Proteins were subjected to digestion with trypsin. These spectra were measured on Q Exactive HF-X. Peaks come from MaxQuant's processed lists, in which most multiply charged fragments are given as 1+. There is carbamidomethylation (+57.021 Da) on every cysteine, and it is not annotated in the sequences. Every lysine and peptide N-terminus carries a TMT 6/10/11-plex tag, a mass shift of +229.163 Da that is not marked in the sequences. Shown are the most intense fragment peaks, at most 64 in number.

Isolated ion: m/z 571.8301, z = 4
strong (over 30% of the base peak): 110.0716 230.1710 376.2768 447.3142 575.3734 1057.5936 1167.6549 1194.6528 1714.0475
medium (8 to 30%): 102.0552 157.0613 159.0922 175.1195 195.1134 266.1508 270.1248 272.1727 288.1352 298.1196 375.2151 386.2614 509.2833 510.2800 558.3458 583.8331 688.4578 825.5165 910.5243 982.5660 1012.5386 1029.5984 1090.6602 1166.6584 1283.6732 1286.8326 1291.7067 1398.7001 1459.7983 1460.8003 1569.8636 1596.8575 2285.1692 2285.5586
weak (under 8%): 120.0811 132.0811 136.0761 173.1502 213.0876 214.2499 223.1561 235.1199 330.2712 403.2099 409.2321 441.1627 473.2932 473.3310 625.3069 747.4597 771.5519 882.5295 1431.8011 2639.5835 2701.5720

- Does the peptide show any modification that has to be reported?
  No reportable modification.

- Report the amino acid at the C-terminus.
  K = lysine.

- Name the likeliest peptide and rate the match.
  CKYFHPPAHLQAK (firm)

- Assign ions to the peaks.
  imm H: 110.0716
imm F: 120.0811
imm Y: 136.0761
internal PP: 195.1134
cleaved tag: 230.1710
internal HP: 235.1199
internal PPA: 266.1508
y1+: 376.2768
internal HPPA: 403.2099
y2+: 447.3142
y3-NH3+: 558.3458
y3+: 575.3734
y4+: 688.4578
b2+: 747.4597
y5+: 825.5165
a3+: 882.5295
b3+: 910.5243
a4+: 1029.5984
b4+: 1057.5936
y8+: 1090.6602
a5+: 1166.6584
b5+: 1194.6528
b6+: 1291.7067
a8+: 1431.8011
b8+: 1459.7983
b8+ 13C: 1460.8003
b9+: 1596.8575

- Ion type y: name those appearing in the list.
  y1, y2, y3, y4, y5 and y8.